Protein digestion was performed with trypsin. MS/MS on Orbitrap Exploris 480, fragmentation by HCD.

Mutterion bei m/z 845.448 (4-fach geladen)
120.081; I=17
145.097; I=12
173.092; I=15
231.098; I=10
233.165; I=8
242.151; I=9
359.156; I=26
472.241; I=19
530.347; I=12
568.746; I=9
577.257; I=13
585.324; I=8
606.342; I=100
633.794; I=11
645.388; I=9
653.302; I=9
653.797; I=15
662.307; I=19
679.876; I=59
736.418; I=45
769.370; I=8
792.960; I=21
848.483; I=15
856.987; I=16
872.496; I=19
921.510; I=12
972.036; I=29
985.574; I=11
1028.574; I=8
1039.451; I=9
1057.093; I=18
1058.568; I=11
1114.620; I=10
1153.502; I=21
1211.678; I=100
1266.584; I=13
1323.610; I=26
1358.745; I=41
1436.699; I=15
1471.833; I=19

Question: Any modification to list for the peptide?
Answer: No, there is none to report.

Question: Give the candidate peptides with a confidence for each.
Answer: {"ATGFDGRGNYNLGITEQIIFPEINIDKINR": "99%"}

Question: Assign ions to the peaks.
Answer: 120.081 immonium F, 145.097 a2, 173.092 b2, 231.098 int TE, 242.151 int QI, 359.156 int TEQ, 472.241 int ITEQ, 530.347 y4, 568.746 b11-NH3++, 577.257 b11++, 606.342 y10++, 633.794 b12++, 653.302 b13-H2O++, 653.797 b13-NH3++, 662.307 b13++, 679.876 y11++, 736.418 y12++, 769.370 b15++, 792.960 y13++, 848.483 y14-NH3++, 856.987 y14++, 872.496 y7, 921.510 y15++, 972.036 y16++, 985.574 y8, 1028.574 y17++, 1039.451 b10, 1057.093 y18++, 1114.620 y9, 1153.502 b11, 1211.678 y10, 1266.584 b12, 1323.610 b13, 1358.745 y11, 1436.699 b14, 1471.833 y12

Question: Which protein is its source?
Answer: Large ribosomal subunit protein uL5 (rplE, F0RF04, Cellulophaga lytica), residues 122 to 151.

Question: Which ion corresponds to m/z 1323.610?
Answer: Peak m/z 1323.610 -> b13: the first 13 residues (ATGFDGRGNYNLG), charge 1+.

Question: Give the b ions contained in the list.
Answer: b2, b10, b11, b12, b13, b14 and b15.